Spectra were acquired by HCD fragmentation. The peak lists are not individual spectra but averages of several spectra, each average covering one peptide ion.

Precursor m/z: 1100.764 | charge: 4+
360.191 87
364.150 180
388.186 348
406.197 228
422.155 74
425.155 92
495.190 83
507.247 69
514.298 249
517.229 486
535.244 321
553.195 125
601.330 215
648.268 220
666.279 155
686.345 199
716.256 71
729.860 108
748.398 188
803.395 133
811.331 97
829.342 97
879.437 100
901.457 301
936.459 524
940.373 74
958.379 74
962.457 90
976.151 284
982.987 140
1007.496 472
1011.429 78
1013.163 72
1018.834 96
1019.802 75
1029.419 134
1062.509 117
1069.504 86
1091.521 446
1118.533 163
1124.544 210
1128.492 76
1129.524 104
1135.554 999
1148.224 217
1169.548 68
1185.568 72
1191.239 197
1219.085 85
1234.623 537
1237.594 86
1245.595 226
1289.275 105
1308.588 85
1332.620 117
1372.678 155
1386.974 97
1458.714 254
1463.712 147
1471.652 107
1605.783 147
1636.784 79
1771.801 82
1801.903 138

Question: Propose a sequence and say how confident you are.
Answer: EIYEMYEAVSMQPSLRSEYEYPVFSHVQAGMFSPELR
Certainty: confident

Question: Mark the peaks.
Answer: 514.298 = y4 | 601.330 = y5 | 748.398 = y6 | 879.437 = y7 | 936.459 = y8 | 1007.496 = y9 | 1135.554 = y10 | 1234.623 = y11 | 686.345 = y12^2 | 1458.714 = y13 | 729.860 = y13^2 | 1605.783 = y14 | 803.395 = y14^2 | 1801.903 = y16 | 901.457 = y16^2 | 982.987 = y17^2 | 1463.712 = y25^2 | 976.151 = y25^3 | 1018.834 = y26^3 | 1062.509 = y27^3 | 1636.784 = y28^2 | 1091.521 = y28^3 | 1124.544 = y29^3 | 1148.224 = y30^3 | 1191.239 = y31^3 | 1245.595 = y32^3 | 1289.275 = y33^3 | 406.197 = b3 | 535.244 = b4 | 666.279 = b5 | 829.342 = b6 | 958.379 = b7 | 1029.419 = b8 | 1128.492 = b9 | 1771.801 = b15 | 1118.533 = y10-NH3 | 388.186 = b3-H2O | 517.229 = b4-H2O | 648.268 = b5-H2O | 811.331 = b6-H2O | 940.373 = b7-H2O | 507.247 = a4 | 360.191 = int(YPV) | 364.150 = int(YEA) | 422.155 = int(EYE) | 495.190 = int(MYEA) | 553.195 = int(EMYE)

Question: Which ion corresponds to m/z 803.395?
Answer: mz=803.395; ion=y14^2; description=the last 14 residues (FSHVQAGMFSPELR), charge 2+